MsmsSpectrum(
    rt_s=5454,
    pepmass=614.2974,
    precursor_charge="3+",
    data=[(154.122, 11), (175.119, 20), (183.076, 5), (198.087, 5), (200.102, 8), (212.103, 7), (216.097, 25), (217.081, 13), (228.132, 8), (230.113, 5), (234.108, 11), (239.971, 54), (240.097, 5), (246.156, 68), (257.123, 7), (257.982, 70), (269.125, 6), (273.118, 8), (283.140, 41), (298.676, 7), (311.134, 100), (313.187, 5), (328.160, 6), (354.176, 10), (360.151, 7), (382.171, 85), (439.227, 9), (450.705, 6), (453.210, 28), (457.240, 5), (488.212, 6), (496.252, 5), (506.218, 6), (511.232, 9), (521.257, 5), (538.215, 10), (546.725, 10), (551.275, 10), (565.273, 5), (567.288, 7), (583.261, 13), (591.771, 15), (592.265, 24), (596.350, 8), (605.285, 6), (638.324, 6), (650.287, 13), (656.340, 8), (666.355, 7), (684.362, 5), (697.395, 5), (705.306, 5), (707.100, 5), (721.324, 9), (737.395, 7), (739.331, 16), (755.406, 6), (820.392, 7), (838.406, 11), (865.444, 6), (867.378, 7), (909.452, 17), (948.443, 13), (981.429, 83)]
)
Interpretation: [-17.0265]-QAGAAAGTGAVAGVAAGAGAGSQS, strong
Modifications: cyclisation to pyroglutamate on the N-terminus | Formula: C74H121N25O30 | Precursor error: -0.4 ppm | Intensity explained: 47% | Protein: Uncharacterized protein (CHLRE_01g032750v5, A8HQP3) | Position in protein: 161-184 | Observed mass: 1839.870 Da
Marked peaks:
- b4+, 311.134
- b5+, 382.171
- a4+, 283.140
- b6+, 453.210
- y2-H2O+, 216.097
- b12+, 909.452
- b10+, 739.331
- b13-H2O+, 948.443
- b9-H2O+, 650.287
- y2-NH3+, 217.081
- y2+, 234.108
- b11+, 838.406
- a5+, 354.176
- b10-H2O+, 721.324
- internal GAV, 228.132
- internal GSQ, 273.118
- internal AGA, 200.102
- b11-H2O+, 820.392
- a3+, 212.103
- y4-H2O+, 360.151
- internal AGAG, 257.123
- y6+, 506.218
- y6-H2O+, 488.212
- b3+, 240.097
- y9+, 705.306
- b2+, 183.076
- internal AGT, 230.113

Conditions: Sample source (organism): Chlamydomonas reinhardtii. Protease used: trypsin. Note that the instrument was Q Exactive HF.